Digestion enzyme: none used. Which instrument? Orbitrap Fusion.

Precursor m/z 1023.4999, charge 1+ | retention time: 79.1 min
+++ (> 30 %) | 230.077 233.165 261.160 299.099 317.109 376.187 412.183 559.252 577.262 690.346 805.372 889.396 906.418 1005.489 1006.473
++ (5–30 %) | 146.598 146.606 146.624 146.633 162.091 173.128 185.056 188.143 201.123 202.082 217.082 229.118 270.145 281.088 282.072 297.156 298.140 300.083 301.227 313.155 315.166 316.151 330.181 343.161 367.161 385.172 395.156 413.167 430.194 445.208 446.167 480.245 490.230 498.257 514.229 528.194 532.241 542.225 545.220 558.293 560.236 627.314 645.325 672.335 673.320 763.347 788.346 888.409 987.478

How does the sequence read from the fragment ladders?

In neutral form, the 1+ precursor at m/z 1023.4999 has a mass of 1022.493 Da.

b series, N-terminal end first, starting from the mass of a proton (1.007):
b2 261.160: +260.153 = a gap that may be F + L/I (this step gives no order)
b3 376.187: +115.027 = D
b4 490.230: +114.043 = N
b5 577.262: +87.032 = S
b6 690.346: +113.084 = L/I
b7 805.372: +115.026 = D
b8 906.418: +101.046 = T
End of the b ladder to MH+ - H2O: 99.07 = V

Result: <260.153>DNSLDTV, incomplete where a mass is shown. L is written for L/I.

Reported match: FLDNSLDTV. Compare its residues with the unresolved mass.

260.153: FL, 260.152 by calculation
The peptide's calculated mass is 1022.492 Da.

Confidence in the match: 99%
Peak annotations:
y2-H2O 201.12
int(NS) 202.08
int(DT) 217.08
int(LD) 229.12
int(DN) 230.08
a2 233.17
b2 261.16
int(NSL-H2O) 297.16
int(DNS-H2O) 299.10
int(NSL) 315.17
y3-H2O 316.15
int(DNS) 317.11
int(LDN) 343.16
b3 376.19
int(LDNS) 430.19
b4 490.23
b5-H2O 559.25
b5-NH3 560.24
b5 577.26
b6-H2O 672.34
b6-NH3 673.32
b6 690.35
y7 763.35
b7-NH3 788.35
b7 805.37
b8-H2O 888.41
b8-NH3 889.40
b8 906.42
p-H2O 1005.49
p-NH3 1006.47